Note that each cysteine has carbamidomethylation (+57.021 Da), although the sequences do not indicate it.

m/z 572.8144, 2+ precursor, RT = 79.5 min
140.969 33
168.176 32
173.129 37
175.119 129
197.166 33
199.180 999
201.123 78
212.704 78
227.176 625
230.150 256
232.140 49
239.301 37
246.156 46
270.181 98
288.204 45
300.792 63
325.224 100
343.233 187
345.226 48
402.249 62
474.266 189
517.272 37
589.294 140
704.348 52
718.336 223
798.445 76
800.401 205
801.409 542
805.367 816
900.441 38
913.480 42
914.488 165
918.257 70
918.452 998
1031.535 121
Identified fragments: 173.13 -> internal LS-CO | 175.12 -> y1 | 199.18 -> a2 | 201.12 -> internal LS | 227.18 -> b2 | 246.16 -> y2 | 345.23 -> y3 | 474.27 -> y4 | 589.29 -> y5 | 718.34 -> y6 | 800.40 -> b7 | 805.37 -> y7 | 900.44 -> y8-H2O | 918.45 -> y8 | 1031.54 -> y9
Possible identities:
1. LLLSEDEVAR | 99%
Calculated mass: 1143.6136 Da | Matched intensity: 70% | Species: Rattus norvegicus

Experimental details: This one is from Rattus norvegicus. Sample conditions: strain: Sprague-Dawley; material: liver; treatment: none (standard diet alone); dose: 0 mg/kg body weight; medium: standard diet; time: 12 weeks. Protease for the digest: trypsin. Measured on Q Exactive (HCD).